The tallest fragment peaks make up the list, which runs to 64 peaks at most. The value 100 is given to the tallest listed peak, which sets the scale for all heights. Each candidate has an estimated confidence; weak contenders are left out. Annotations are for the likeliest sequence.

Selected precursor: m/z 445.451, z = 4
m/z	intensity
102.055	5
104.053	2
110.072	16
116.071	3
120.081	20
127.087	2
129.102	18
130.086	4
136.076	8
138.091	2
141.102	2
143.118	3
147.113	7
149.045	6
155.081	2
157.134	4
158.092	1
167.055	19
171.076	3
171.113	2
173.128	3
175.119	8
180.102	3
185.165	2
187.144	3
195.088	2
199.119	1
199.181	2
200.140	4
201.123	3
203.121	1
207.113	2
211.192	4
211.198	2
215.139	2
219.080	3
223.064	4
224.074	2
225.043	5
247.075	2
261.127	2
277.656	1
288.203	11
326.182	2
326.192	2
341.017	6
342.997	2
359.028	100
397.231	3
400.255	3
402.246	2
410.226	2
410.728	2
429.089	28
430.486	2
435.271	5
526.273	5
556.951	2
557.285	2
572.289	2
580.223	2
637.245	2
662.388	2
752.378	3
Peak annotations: 175.119: y1 +R, 288.203: y2 +L, 435.271: y3 +F, 247.075: b2 +DM, 580.223: b9++, 637.245: b10++ +N, 158.092: y1-NH3, 219.080: a2, 102.055: imm. E, 104.053: imm. M, 110.072: imm. H, 120.081: imm. F
Peptide matches: {"DMMKEHEEENAFLR": "90%"}
Chemical formula: C74H115N21O26S2; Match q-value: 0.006; Organism: Bacillus subtilis; Residues the ladder does not order: D1-M2, M3-E9

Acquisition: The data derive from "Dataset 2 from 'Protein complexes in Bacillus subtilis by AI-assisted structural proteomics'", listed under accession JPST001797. Sample source (organism): Bacillus subtilis subsp. subtilis str. 168. Whole-cell crosslinking mass spectrometry maps protein-protein interactions in Bacillus subtilis. Cells were crosslinked in suspension with the cleavable crosslinker DSSO, lysed, and this dataset covers the cell debris (insoluble) proteome, digested, enriched and fractionated by strong cation exchange and peptide size exclusion chromatography. Interactions were used to validate AlphaFold-Multimer structural models. In-cell DSSO crosslinking, lysis, insoluble debris fraction, tryptic digestion, SCX enrichment/fractionation then peptide SEC; LC-MS/MS on Q Exactive HF with Ultimate 3000 UHPLC. Experimental condition: strain: 168; material: cell debris (insoluble fraction); treatment: in-cell crosslinking with DSSO; fraction: SCX 13. Protease: trypsin. The instrument used was Q Exactive HF.